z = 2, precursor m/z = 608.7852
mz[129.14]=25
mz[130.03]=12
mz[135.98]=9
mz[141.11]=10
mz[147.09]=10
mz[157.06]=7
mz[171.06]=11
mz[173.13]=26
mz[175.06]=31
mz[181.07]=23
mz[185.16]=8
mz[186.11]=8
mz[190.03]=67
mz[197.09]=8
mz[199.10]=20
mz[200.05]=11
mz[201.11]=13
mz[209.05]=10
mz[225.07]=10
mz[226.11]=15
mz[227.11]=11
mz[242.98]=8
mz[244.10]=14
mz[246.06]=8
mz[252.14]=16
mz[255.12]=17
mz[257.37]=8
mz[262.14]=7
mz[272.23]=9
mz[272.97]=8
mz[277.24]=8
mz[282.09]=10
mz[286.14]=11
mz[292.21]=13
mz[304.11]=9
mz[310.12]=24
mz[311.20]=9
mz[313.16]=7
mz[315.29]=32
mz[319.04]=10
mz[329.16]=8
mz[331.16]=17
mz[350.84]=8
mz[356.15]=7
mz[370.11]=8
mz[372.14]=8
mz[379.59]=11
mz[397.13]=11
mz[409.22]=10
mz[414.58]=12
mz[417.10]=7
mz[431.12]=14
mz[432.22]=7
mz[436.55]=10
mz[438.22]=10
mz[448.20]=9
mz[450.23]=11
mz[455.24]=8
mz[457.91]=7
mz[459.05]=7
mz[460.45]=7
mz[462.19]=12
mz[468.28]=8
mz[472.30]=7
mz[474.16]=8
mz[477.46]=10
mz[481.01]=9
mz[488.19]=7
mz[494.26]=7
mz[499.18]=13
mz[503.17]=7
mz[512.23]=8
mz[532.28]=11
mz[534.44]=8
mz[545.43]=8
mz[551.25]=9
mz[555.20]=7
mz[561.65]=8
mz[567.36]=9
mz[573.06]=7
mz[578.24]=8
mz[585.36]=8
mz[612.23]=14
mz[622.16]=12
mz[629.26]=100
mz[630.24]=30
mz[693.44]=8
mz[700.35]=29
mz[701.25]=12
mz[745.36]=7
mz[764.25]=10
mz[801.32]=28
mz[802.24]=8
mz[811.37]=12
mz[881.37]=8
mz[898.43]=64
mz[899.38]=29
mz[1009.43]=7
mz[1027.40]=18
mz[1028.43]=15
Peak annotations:
629.26	y6
190.03	b1
898.43	y9
315.29	y6++
175.06	y1
630.24	y6 M+1
700.35	y7
899.38	y9 M+1
801.32	y8
1027.40	y10
1028.43	y10 M+1
612.23	y6-NH3
431.12	y4
499.18	b4-H2O
701.25	y7 M+1
532.28	y5
319.04	b2
350.84	y7++
246.06	y2
802.24	y8 M+1
881.37	y9-NH3
356.15	y3-H2O
157.06	y1-H2O
1009.43	y10-H2O
Call: (+42.01)-M(+15.99)EPTAPTGQAR
Certainty: confident, 99%
Lower-ranked matches: none
PTMs: acetylation on the N-terminus and oxidation on M1; Bond coverage: 9 of 10; Source protein: Vesicular acetylcholine transporter (Slc18a3, Q62666); Position in protein: 1-11; Species: Rattus norvegicus; Order not shown by the fragments: G8-Q9

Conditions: The biological material was derived from Rattus norvegicus. Recorded for this sample: strain: Sprague Dawley; material: ventral tegmental area tissue; extract: RIPA lysate, SDS-PAGE in-gel trypsin digest. Instrument for these spectra: Orbitrap Fusion Lumos. Low-resolution MS/MS; allow 0.5 m/z on fragment masses.